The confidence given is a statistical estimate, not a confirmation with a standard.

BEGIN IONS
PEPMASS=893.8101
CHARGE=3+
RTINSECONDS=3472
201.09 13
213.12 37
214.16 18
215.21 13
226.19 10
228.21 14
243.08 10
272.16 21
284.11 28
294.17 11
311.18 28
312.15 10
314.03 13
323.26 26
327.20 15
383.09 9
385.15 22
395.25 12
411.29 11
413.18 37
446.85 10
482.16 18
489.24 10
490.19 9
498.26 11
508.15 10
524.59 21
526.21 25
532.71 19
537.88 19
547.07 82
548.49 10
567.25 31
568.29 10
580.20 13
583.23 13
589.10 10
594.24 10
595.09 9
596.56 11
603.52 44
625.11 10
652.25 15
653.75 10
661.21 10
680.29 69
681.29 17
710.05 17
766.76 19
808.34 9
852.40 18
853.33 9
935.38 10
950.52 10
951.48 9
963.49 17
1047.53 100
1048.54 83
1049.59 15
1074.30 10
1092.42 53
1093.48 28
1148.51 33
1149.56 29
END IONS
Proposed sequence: PPKEDLPDAEIVNLTPGTMLYLPR (confidence 99%)
Error: +3.6 ppm | Intensity explained: 56% | Backbone bonds with an ion: 14 of 23 | Organism: Bacillus subtilis | Peptide ends: one end was not made by the enzyme | Stretches of unproven order: P1-K3, E4-D5, P7-D8, V12-N13, G17-M19, L20-Y21, P23-R24
Labelled peaks: y2 = 272.16, y3 = 385.15, y5 = 661.21, y8 = 950.52, y9 = 1047.53, y10 = 1148.51, b3 = 323.26, b5 = 567.25, b5(2+) = 284.11, b6 = 680.29, b8(2+) = 446.85, b9 = 963.49, b9(2+) = 482.16, b10 = 1092.42, b10(2+) = 547.07, b11(2+) = 603.52, b13(2+) = 710.05, b5 isotope = 568.29, b6 isotope = 681.29, y9 isotope = 1048.54, b10 isotope = 1093.48, y10 isotope = 1149.56

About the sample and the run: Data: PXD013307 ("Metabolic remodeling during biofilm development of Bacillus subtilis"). The biological material was derived from Bacillus subtilis subsp. subtilis NCIB 3610 = ATCC 6051 = DSM 10. Experimental condition: strain: NCIB 3610; material: pellicle biofilm cells; time: 28 h. Digestion of the proteins employed trypsin. Precursor fragmentation: HCD. MS2 resolution: low (0.5 m/z tolerance).